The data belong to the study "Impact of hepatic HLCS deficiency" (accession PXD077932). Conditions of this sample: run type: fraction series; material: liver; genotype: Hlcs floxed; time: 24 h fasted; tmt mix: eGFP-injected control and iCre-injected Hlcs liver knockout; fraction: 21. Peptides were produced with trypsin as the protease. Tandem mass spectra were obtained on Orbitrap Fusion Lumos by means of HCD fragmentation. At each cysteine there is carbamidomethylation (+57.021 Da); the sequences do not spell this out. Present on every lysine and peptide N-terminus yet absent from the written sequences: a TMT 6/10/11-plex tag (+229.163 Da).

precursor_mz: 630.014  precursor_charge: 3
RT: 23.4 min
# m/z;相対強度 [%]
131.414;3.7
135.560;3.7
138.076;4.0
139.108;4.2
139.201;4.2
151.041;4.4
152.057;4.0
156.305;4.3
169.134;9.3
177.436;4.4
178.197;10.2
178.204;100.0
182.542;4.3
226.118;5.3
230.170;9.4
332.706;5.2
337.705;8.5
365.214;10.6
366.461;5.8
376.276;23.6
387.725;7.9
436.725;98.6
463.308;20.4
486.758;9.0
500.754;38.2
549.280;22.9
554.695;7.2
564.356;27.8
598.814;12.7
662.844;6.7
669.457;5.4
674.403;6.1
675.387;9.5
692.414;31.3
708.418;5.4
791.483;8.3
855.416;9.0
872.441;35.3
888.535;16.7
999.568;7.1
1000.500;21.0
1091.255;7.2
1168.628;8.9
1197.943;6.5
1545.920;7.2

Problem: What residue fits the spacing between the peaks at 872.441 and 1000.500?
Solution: Subtraction gives 128.059, which matches the residue mass of glutamine (Q) (128.059).

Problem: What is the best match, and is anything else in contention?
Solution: REGNADQPVQTSK (very high)

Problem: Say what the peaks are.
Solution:
y1: 376.276
y2: 463.308
y3: 564.356
y4: 692.414
y5: 791.483
y6: 888.535
b6: 872.441
b6^2: 436.725
b7: 1000.500
b7^2: 500.754
b8^2: 549.280
b9^2: 598.814
b10^2: 662.844
y4-18: 674.403
y4-17: 675.387
y4-18^2: 337.705
y7-17: 999.568
b6-17: 855.416
int. QP: 226.118
tag ion: 230.170

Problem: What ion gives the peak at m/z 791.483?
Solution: Identity of m/z 791.483: y5 - the last 5 residues (VQTSK), charge 1+.